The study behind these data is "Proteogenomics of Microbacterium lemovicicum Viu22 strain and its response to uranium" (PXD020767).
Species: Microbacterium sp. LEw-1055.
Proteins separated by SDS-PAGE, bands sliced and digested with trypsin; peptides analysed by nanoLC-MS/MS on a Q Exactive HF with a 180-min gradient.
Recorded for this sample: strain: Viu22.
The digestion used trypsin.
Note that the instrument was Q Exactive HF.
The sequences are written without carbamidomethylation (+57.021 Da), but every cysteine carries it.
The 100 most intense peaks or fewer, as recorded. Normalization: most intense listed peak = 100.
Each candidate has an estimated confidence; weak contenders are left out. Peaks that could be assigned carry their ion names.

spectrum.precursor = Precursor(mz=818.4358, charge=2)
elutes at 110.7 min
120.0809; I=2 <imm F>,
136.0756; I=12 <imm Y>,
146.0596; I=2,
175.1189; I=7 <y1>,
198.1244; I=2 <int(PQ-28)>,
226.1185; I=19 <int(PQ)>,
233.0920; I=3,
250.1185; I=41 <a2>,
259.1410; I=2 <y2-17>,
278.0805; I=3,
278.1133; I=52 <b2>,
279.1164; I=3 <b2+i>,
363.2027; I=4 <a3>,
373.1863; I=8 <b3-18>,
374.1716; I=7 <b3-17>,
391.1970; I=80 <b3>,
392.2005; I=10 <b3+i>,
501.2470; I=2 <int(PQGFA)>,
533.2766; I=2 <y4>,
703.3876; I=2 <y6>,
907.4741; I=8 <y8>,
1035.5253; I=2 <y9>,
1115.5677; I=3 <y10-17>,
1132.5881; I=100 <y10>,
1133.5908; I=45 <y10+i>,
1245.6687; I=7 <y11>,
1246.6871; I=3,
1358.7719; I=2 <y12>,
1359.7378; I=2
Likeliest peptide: NYLIPQGFAVAWTR
Confidence in the match: firm, 99%
Modifications: none; Formula: C78H114N20O19; Precursor error: +0.1 ppm; Backbone bonds with an ion: 8 of 13; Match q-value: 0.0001; Neutral mass: 1634.857 Da; Stretches of unproven order: N1-Y2, G7-F8, A9-V10, A11-T13